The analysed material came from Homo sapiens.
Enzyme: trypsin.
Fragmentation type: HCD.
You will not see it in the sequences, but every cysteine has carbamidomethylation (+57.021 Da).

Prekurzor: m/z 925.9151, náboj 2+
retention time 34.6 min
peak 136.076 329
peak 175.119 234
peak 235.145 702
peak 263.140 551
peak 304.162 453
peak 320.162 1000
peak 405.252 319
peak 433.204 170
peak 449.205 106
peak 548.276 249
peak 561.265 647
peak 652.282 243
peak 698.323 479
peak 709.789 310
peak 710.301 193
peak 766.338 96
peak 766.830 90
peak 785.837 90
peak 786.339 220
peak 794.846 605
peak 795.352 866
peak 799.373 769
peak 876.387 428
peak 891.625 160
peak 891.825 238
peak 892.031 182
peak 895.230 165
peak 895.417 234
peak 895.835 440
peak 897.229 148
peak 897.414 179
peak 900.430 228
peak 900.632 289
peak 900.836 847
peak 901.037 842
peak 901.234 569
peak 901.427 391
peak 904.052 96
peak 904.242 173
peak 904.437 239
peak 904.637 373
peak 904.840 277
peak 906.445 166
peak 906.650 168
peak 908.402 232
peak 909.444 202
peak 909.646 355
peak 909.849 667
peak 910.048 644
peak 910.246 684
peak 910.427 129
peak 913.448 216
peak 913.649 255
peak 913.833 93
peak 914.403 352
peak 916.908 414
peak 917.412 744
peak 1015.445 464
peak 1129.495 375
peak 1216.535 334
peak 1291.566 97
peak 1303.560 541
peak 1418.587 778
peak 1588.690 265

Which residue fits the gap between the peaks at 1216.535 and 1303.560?
Here the gap is 87.025, a match for serine (S) with its residue mass of 87.032.

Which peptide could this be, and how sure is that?
VYGIDSSNTN[+0.9840]THGAEER - 0.99

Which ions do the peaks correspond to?
y1 (175.119) | y2 (304.162) | y3 (433.204) | y5 (561.265) | y6 (698.323) | y7 (799.373) | y8 (914.403) | y9 (1015.445) | y10 (1129.495) | y11 (1216.535) | y12 (1303.560) | y12++ (652.282) | y13 (1418.587) | y13++ (709.789) | y14++ (766.338) | y15 (1588.690) | y15++ (794.846) | y16++ (876.387) | b2 (263.140) | b3 (320.162) | b5 (548.276) | y15-H2O++ (785.837) | y15-NH3++ (786.339) | a2 (235.145) | precursor-H2O++ (916.908) | precursor-NH3++ (917.412) | internal YGID (449.205) | Y immonium (136.076) | y15++ iso1 (795.352)